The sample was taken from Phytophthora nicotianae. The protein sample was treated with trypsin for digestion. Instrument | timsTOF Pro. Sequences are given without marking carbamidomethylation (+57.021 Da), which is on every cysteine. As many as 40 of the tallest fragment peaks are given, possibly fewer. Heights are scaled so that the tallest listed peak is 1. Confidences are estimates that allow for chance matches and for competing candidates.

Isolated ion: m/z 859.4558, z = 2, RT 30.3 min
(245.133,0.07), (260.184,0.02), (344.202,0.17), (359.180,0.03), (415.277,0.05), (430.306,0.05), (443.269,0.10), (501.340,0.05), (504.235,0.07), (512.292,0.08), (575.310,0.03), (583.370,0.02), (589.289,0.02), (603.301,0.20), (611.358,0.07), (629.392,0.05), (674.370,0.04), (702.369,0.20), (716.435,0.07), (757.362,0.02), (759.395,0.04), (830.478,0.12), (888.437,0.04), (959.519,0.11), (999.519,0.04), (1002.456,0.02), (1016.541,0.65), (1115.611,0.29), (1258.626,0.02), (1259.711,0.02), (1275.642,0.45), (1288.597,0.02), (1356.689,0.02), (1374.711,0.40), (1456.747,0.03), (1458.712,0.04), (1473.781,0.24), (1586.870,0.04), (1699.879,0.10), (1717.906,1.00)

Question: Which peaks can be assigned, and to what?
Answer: [(430.306, "y(4)"), (501.340, "y(5)"), (716.435, "y(7)"), (830.478, "y(8)"), (959.519, "y(9)"), (1016.541, "y(10)"), (1115.611, "y(11)"), (1275.642, "y(12)"), (1374.711, "y(13)"), (1473.781, "y(14)"), (1586.870, "y(15)"), (245.133, "b(2)"), (344.202, "b(3)"), (443.269, "b(4)"), (603.301, "b(5)"), (702.369, "b(6)"), (759.395, "b(7)"), (888.437, "b(8)"), (1288.597, "b(12)"), (1458.712, "b(14)"), (999.519, "y(10)-NH3"), (1258.626, "y(12)-NH3"), (1356.689, "y(13)-H2O"), (1456.747, "y(14)-NH3"), (415.277, "a(4)"), (575.310, "a(5)"), (1717.906, "prec")]

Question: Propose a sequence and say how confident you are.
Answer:
- MLVVCVGENSQAGIIK	0.99

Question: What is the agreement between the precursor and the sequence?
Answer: +3.9 ppm, based on a calculated m/z of 859.4524.

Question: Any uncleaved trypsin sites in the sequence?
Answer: No site was missed.